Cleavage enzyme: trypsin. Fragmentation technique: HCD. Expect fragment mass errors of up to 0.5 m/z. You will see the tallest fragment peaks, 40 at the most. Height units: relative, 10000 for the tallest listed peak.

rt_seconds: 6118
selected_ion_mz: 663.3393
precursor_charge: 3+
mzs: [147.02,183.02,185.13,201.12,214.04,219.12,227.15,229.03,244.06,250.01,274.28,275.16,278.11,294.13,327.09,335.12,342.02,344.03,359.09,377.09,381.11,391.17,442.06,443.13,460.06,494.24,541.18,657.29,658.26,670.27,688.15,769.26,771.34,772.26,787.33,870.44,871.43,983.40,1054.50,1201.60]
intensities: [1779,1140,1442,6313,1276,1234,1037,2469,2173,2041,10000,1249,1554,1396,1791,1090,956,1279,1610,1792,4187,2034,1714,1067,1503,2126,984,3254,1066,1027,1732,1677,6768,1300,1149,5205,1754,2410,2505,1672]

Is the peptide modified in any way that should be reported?
None.

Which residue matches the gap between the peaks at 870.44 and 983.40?
Delta = 112.96; match: leucine or isoleucine (L/I) (residue mass 113.08).

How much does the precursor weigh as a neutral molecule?
In daltons, 1986.996, from (m/z − 1.00728) × 3.

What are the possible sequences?
#1 DLDQDTVFALVNYISFK [0.99]

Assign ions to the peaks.
147.02 → y1
201.12 → a2
229.03 → b2
294.13 → y2
344.03 → b3
381.11 → y3
494.24 → y4
657.29 → y5
658.26 → y5 M+1
670.27 → b6-H2O
688.15 → b6
769.26 → b7-H2O
771.34 → y6
772.26 → y6 M+1
787.33 → b7
870.44 → y7
871.43 → y7 M+1
983.40 → y8
1054.50 → y9
1201.60 → y10

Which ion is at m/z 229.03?
m/z 229.03 = b2; the first 2 residues (DL), charge 1+.